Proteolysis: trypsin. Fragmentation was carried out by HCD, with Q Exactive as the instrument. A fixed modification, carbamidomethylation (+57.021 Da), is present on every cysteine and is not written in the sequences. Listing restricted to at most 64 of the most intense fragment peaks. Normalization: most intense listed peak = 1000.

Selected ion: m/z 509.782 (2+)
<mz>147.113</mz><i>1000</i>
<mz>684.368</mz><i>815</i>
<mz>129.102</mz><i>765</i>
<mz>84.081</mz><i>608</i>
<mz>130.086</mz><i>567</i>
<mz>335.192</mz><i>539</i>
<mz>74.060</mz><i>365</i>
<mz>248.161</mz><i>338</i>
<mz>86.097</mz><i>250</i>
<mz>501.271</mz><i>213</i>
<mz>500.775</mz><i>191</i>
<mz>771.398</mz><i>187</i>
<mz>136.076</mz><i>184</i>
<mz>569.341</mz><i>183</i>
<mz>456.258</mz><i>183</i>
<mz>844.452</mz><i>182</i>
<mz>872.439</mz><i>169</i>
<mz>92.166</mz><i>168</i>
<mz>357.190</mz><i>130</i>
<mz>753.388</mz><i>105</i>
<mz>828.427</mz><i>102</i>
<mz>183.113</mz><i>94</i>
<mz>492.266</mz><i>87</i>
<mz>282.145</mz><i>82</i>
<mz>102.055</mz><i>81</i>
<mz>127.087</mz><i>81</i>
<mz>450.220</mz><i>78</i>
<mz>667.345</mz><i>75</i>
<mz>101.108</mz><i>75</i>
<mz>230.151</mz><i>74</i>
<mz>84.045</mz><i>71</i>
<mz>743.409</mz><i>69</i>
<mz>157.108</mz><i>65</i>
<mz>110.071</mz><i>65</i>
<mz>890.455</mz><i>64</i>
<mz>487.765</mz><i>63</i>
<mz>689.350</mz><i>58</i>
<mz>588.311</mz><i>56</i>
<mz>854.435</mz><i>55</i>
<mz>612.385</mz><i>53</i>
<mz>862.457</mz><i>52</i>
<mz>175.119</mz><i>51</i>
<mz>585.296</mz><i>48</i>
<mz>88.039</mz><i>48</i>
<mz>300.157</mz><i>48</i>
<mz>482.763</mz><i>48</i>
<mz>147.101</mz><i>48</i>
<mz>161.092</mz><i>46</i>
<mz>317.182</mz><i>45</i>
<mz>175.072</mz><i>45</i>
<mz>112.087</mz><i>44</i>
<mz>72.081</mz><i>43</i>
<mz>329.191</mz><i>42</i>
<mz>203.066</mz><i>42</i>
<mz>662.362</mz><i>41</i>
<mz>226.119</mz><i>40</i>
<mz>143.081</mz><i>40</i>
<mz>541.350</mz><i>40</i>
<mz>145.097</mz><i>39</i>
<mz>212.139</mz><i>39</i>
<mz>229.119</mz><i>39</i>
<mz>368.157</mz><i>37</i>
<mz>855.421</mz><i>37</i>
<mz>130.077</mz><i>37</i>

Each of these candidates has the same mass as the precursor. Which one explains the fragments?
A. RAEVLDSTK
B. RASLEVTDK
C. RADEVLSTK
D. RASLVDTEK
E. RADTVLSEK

A

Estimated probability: 99%
Fragment matches:
72.081: immonium V
74.060: immonium T
84.045: immonium E-H2O
84.081: immonium K-NH3
86.097: immonium L/I
88.039: immonium D
101.108: immonium K
102.055: immonium E
112.087: immonium R-NH3
129.102: y1-H2O
130.086: y1-NH3
147.113: y1
175.072: internal DS-CO
203.066: internal DS
229.119: internal EV
230.151: y2-H2O
248.161: y2
282.145: internal AEV-H2O
300.157: internal AEV
317.182: y3-H2O
329.191: a3
335.192: y3
357.190: b3
450.220: y4
456.258: b4
500.775: precursor-H2O^2
501.271: precursor-NH3^2
541.350: a5
569.341: b5
667.345: b6-NH3
684.368: b6
743.409: a7
753.388: b7-H2O
771.398: b7
844.452: y8-H2O
854.435: b8-H2O
855.421: b8-NH3
862.457: y8
872.439: b8